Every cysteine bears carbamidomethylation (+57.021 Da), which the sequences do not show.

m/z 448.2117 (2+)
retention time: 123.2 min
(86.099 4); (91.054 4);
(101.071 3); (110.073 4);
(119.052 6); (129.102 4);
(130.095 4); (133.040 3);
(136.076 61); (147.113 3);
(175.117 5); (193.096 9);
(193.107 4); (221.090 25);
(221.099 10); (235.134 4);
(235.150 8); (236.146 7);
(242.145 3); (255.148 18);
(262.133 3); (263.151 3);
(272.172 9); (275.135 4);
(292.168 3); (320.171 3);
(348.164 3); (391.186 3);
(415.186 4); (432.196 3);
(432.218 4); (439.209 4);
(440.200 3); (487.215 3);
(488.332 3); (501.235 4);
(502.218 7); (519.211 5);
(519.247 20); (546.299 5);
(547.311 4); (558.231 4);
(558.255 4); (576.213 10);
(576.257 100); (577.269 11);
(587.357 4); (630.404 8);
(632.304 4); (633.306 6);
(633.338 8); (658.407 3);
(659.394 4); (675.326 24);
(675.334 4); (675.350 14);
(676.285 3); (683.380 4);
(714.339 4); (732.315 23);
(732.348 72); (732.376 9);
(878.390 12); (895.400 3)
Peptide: YGVGSCPR
ID confidence: 99%
Mods: only the fixed ones
Monoisotopic mass: 894.4018 Da
Precursor mass error: +7.9 ppm
Intensity explained: 63%
Backbone bonds with an ion: 7 of 7
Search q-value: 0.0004
Protein's organism: Xenopus laevis
Neutral mass: 894.409 Da
Interpreted peaks:
* 576.257 = y5
* 732.348 = y7
* 136.076 = immonium Y
* 221.090 = b2
* 675.326 = y6
* 519.247 = y4
* 255.148 = y2-NH3
* 577.269 = y5 isotope
* 272.172 = y2
* 193.096 = a2
* 502.218 = y4-NH3
* 175.117 = y1
* 558.255 = y5-H2O
* 501.235 = y4-H2O
* 439.209 = precursor-H2O++
* 415.186 = y3-NH3
* 714.339 = y7-H2O
* 133.040 = immonium C(cam)
* 432.196 = y3
* 895.400 = precursor
* 320.171 = b3
* 292.168 = a3

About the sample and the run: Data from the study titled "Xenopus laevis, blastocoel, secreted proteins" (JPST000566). Organism(s): Xenopus laevis. The sample was digested using trypsin.